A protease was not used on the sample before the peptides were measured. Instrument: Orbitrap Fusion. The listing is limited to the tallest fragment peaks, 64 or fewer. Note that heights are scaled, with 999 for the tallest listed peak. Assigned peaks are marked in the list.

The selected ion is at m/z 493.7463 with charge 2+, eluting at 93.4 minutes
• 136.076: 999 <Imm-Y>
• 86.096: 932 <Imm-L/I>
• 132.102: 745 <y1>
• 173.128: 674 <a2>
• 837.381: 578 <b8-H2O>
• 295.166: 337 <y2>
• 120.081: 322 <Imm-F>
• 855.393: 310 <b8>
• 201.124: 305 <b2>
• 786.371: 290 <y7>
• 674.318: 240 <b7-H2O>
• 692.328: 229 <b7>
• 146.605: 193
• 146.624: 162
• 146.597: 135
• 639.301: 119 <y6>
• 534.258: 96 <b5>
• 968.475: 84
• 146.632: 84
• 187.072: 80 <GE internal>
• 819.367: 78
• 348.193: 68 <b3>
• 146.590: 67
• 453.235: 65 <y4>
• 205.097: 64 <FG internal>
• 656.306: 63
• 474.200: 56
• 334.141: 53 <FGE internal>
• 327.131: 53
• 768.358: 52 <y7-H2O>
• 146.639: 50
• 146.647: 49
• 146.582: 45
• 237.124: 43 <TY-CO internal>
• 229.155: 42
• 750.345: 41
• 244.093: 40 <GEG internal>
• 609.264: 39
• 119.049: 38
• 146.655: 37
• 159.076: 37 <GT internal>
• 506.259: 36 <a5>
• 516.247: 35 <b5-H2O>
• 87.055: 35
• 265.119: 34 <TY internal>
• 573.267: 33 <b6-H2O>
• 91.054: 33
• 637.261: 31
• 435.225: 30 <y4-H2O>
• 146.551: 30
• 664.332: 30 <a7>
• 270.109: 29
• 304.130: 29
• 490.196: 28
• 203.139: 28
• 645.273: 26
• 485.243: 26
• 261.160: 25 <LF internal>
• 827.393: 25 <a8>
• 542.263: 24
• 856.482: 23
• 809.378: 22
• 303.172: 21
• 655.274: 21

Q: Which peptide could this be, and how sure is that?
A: SLFGEGTYL
Estimated confidence: 99%